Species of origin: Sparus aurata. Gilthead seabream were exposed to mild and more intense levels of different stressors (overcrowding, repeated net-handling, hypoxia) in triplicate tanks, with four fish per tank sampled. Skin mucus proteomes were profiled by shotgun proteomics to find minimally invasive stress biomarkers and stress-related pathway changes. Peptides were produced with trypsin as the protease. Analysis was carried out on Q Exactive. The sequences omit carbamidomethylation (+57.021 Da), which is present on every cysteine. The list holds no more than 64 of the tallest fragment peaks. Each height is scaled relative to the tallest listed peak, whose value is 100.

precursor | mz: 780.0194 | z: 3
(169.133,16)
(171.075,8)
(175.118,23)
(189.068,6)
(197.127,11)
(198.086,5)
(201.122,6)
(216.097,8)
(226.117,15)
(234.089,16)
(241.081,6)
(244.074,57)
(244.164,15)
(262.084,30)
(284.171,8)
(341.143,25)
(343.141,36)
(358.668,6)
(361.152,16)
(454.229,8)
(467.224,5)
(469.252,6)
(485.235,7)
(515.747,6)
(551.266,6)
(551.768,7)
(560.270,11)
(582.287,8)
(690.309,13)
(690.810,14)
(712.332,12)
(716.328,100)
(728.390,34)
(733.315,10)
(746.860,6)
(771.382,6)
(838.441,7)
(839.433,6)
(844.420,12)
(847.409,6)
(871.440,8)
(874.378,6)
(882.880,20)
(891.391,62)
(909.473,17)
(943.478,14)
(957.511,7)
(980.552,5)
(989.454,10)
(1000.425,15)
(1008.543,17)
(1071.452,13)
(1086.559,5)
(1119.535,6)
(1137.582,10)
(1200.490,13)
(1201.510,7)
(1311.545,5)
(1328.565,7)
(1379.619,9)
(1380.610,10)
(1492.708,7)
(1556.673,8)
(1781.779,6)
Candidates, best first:
1. CTVPVPQDLQEACQNENAHK (prob. 99%)
Mods: only the fixed ones
Calculated monoisotopic mass: 2337.0478 Da
Precursor mass error: -4.9 ppm
Matched intensity: 43%
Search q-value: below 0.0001
Protein: FMR1 autosomal homolog 1 (FXR1, A0A671VF23)
Location: 129-148
Precursor neutral mass: 2337.036 Da
Order not fixed by the main ion series: C1-T2, P4-V5, P6-Q7, D8-L9, C13-Q14, N15-E16, N17-A18, H19-K20
Assigned peaks: {"891.39": "y15²⁺", "244.07": "b2-H2O", "343.14": "b3-H2O", "262.08": "b2", "341.14": "internal-PQD", "882.88": "y15-NH3²⁺", "361.15": "b3", "234.09": "a2", "1000.43": "y8", "1200.49": "y10", "1071.45": "y9", "712.33": "y6", "989.45": "y17²⁺", "1556.67": "y13", "582.29": "internal-PQDLQ", "284.17": "y2", "454.23": "internal-PQDL", "1328.57": "y11", "485.24": "internal-QDLQ", "1781.78": "y15", "469.25": "y4", "1311.55": "y11-NH3"}
Probably mixed in: ICANHHITTAMELKPNAGSDR, 3+, precursor 779.38. Ions: y1 175.12, y7 716.33, b6 733.32, y8 844.42, y9 957.51, b10 1119.54, b12 1379.62